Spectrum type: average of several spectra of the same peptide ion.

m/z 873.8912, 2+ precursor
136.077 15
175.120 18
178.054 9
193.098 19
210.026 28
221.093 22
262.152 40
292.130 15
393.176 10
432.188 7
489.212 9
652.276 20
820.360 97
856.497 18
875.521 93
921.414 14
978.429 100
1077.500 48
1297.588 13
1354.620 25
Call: GYATGGYVGTPGSMADSR
P(correct): 0.99
Not ruled out: nothing close
PTMs: none | Calculated mass: 1745.7679 Da | Explained intensity: 76%
Assignments:
imm. Y: 136.077
y1: 175.120
a2: 193.098
b2: 221.093
y2: 262.152
b3: 292.130
b4: 393.176
b5-H2O: 432.188
b6-H2O: 489.212
b7-H2O: 652.276
y8: 820.360
y9: 921.414
y10: 978.429
y11: 1077.500
y13: 1297.588
y14: 1354.620

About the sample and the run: organism=Escherichia coli. Spectra were acquired by HCD fragmentation.